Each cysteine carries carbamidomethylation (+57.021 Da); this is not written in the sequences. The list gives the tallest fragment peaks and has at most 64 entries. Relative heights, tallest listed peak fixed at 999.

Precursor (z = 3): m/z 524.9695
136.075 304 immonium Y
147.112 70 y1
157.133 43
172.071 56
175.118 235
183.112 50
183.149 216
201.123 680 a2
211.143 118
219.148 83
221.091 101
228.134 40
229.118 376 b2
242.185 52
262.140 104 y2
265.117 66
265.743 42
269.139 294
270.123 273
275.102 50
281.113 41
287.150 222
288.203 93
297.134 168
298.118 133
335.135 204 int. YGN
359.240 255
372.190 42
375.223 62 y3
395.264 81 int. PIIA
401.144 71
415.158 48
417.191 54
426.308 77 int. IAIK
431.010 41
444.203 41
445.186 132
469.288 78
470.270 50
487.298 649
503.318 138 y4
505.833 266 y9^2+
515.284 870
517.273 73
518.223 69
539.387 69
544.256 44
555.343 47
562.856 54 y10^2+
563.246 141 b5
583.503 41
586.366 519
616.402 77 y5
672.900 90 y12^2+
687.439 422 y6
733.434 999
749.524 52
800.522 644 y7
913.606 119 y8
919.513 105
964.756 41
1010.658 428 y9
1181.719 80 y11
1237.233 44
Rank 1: VEYGNPIIAIKIDK
ID confidence: 0.99
PTMs: none | Formula: C73H121N17O21 | Cleavages seen: 12 of 13 | Species: Flavobacterium johnsoniae | Neutral mass: 1571.887 Da | Order taken from the database: V1-E2
Probable co-eluting peptide: QWFVQAIR (2+), giving y1 (175.12), y2 (288.20), y3 (359.24), y4 (487.30), y5 (586.37), y6 (733.43), y7 (919.51)

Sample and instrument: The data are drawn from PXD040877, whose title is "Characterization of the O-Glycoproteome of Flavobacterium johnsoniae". Organism of origin: Flavobacterium johnsoniae UW101. Experimental condition: strain: UW101; extract: SDS-PAGE gel bands, trypsin digest. Proteins were cut into peptides with trypsin. MS instrument: Orbitrap Fusion Lumos.